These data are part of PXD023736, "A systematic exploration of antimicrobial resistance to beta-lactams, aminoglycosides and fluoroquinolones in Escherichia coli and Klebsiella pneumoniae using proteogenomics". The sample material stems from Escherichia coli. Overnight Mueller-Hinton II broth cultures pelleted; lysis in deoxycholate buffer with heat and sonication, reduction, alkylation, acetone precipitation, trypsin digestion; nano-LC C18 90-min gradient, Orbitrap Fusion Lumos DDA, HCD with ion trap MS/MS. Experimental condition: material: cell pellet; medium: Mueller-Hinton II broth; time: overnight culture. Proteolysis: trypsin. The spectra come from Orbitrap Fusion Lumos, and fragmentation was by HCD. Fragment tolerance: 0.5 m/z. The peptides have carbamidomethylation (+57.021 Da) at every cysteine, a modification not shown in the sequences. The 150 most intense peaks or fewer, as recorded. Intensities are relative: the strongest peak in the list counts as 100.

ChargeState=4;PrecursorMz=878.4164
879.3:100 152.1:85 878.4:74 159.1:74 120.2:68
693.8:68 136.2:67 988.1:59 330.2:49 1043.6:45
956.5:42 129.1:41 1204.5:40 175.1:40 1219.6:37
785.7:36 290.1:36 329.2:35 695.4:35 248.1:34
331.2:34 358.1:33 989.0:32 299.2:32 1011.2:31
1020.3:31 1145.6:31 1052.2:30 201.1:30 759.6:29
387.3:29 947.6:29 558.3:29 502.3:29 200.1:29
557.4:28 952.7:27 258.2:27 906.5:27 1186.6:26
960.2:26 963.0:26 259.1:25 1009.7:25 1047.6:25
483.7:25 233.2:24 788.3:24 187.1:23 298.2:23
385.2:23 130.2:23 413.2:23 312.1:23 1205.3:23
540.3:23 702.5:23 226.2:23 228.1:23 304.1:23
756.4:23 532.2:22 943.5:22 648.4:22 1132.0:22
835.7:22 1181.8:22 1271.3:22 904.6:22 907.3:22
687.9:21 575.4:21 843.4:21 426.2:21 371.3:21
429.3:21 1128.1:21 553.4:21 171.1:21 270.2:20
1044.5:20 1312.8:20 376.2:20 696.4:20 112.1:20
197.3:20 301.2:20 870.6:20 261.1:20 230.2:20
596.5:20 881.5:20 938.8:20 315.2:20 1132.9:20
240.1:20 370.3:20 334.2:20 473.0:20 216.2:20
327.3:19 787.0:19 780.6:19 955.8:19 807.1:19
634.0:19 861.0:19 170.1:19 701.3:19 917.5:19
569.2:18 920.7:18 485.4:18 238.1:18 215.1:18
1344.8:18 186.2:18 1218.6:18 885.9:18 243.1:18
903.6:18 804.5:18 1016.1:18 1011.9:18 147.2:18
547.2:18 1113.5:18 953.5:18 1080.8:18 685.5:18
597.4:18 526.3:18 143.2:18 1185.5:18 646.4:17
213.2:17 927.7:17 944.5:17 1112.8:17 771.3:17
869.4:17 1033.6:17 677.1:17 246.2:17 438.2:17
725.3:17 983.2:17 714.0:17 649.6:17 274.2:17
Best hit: QFVAEQGDSLFWQAAFDALHAQQVKEDEM(+15.99)R (probable, 90%)
PTMs: oxidation on M29; Elemental formula: C155H228N42O50S; Theoretical neutral mass: 3509.6310 Da; Mass error: +1.6 ppm; Explained intensity: 11%; Bond coverage: 7 of 29; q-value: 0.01; Organism: Escherichia coli; Observed mass: 3509.636 Da; Order not shown by the fragments: Q1-L10, F11-W12, A15-V24, E26-M29
Ion assignments: y1 at 175.1, y5 at 695.4, y16(2+) at 952.7, y17(2+) at 988.1, y18(2+) at 1052.2, y20(2+) at 1218.6, b24(2+) at 1344.8, a2 at 248.1, Imm-F at 120.2, Imm-W at 159.1, y5 M+1 at 696.4